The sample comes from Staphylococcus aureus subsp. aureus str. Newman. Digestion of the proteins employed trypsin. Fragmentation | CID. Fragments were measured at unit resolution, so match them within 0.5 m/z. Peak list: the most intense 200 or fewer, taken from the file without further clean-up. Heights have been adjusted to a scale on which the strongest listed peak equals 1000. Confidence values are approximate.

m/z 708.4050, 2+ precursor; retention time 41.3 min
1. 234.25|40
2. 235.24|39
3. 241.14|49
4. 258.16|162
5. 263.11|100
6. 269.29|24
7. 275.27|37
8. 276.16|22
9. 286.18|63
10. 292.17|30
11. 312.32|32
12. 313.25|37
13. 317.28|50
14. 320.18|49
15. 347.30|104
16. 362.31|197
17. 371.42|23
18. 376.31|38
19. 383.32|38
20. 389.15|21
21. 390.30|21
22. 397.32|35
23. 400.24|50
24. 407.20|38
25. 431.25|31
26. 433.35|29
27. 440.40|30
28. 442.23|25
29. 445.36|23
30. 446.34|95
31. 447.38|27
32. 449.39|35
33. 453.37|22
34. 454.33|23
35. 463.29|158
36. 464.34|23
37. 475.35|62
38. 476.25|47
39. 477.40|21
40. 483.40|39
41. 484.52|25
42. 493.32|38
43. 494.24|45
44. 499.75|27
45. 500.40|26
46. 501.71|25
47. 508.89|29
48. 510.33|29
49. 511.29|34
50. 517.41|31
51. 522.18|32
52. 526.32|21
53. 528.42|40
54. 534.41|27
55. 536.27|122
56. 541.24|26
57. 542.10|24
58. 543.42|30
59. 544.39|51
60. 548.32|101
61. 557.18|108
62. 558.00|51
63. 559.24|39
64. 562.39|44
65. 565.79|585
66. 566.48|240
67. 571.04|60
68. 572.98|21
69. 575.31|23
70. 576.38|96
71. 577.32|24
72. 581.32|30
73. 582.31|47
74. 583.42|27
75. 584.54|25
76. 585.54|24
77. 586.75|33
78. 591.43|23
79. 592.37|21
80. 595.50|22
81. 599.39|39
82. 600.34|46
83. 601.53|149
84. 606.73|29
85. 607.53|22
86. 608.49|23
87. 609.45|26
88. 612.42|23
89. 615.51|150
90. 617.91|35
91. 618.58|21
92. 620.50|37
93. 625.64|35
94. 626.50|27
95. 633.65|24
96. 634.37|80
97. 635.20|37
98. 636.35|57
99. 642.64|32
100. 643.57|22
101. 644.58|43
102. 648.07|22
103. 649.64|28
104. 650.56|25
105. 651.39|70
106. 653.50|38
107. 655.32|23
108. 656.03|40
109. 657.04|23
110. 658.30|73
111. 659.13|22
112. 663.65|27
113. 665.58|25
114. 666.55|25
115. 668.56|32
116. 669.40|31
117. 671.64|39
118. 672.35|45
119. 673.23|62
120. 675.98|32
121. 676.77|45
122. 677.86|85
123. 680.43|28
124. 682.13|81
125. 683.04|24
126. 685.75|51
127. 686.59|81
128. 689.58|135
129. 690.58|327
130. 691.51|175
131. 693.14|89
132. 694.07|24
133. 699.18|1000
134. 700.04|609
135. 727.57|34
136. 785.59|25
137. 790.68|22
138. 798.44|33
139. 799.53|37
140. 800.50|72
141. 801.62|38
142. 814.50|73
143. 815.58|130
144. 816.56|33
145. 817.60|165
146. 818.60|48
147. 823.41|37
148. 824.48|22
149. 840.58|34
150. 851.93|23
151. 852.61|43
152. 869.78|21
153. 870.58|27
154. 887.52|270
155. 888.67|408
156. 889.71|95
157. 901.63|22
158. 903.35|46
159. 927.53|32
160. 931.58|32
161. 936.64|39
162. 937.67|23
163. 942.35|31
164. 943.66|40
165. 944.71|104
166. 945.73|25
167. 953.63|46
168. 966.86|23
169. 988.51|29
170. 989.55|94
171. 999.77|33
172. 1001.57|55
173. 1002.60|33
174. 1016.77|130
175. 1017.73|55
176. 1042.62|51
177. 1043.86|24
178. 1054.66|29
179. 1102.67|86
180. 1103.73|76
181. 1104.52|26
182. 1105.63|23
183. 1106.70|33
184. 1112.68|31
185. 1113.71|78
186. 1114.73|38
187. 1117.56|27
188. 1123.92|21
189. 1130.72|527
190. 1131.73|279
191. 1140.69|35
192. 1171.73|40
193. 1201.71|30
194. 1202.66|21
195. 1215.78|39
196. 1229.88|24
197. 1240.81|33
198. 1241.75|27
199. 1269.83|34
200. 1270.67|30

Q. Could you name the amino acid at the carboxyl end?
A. K, lysine.

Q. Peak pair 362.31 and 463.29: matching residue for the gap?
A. Taking the difference yields 100.98, in agreement with threonine (T), residue mass 101.05.

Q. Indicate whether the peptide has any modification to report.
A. None to report.

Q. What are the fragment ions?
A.
- a2 or y2-NH3, 258.16
- y2, 275.27
- y3, 362.31
- b3, 400.24
- y4-NH3, 446.34
- y4-NH3 iso1, 447.38
- y4, 463.29
- y4 iso1, 464.34
- b4-H2O, 510.33
- b4-NH3, 511.29
- b4, 528.42
- y10(2+), 565.79
- y5, 576.38
- y5 iso1, 577.32
- b5-H2O, 581.32
- b5-NH3, 582.31
- b5, 599.39
- y11(2+), 615.51
- y6, 689.58
- prec-H2O(2+), 699.18
- y7-H2O, 799.53
- y7, 817.60
- y7 iso1, 818.60
- b7, 840.58
- y8-H2O, 870.58
- y8, 888.67
- y8 iso1, 889.71
- b8, 953.63
- y9, 1016.77
- y9 iso1, 1017.73
- b9, 1054.66
- y10-H2O, 1112.68
- y10, 1130.72
- y10 iso1, 1131.73
- b11, 1269.83
- b11 iso1, 1270.67

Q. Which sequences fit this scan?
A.
1) WVNQAQLLTSKK	very strong

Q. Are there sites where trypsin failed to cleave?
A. 1, on the C-terminal side of K11.

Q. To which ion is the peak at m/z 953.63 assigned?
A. The signal at m/z 953.63 is annotated b8: the first 8 residues (WVNQAQLL), charge 1+.

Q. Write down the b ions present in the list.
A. b3, b4, b5, b7, b8, b9 and b11.